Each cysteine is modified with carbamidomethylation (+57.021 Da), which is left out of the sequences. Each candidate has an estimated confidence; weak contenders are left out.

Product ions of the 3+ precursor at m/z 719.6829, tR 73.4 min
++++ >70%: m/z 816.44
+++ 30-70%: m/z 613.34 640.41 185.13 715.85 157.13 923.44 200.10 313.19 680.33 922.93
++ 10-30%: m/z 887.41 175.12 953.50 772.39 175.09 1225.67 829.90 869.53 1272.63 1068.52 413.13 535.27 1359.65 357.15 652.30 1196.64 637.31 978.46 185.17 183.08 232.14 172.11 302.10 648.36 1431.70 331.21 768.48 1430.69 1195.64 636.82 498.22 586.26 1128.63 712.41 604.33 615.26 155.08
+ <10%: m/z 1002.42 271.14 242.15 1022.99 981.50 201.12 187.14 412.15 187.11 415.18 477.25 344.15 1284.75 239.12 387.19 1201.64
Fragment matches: y1 = 175.12 | y5 = 535.27 | y6 = 648.36 | y8 = 816.44 | y9 = 953.50 | y9++ = 477.25 | y10 = 1068.52 | y12 = 1272.63 | y12++ = 636.82 | y13 = 1359.65 | y13++ = 680.33 | y14 = 1430.69 | y14++ = 715.85 | y15++ = 772.39 | y16++ = 829.90 | y17++ = 887.41 | y18++ = 922.93 | b2 = 185.13 | b3 = 313.19 | y19-NH3++ = 978.46 | a2 = 157.13 | internal AQ-CO = 172.11 | internal AQ = 200.10 | internal LS = 201.12 | internal AQA = 271.14 | internal ADD = 302.10 | internal DDI = 344.15 | internal DIAS = 387.19 | internal ADDI = 415.18 | y18++ iso1 = 923.44 | y14 iso1 = 1431.70
Candidate: IAQADDIASGFDHPALSAAMR, probability 99%
Elemental formula: C92H145N27O31S | Calculated monoisotopic mass: 2156.0321 Da | Mass error: -2.4 ppm | Cleavages seen: 14 of 20 | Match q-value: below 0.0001 | Protein: DUF721 domain-containing protein (Pden_2096, A1B3U4) | Protein positions: 141-161 | Protein's organism: Paracoccus denitrificans | Observed mass: 2156.027 Da | Order taken from the database: I1-A2, G10-F11, P14-A15, S17-M20

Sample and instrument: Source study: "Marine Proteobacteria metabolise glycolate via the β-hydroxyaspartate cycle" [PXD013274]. The sample was obtained from Paracoccus denitrificans PD1222. Mid-exponential cells in minimal medium with succinate or glycolate; SDS lysis with heat and sonication, TCEP reduction, iodoacetamide alkylation, SP3 cleanup, trypsin digestion, C18 desalting; LC-MS/MS on Q Exactive. Sample details: strain: PD1222; material: cells; time: mid-exponential phase; extract: SDS lysate, tryptic peptides (SP3). The peptides result from digestion with trypsin. Tandem mass spectra were obtained on Q Exactive.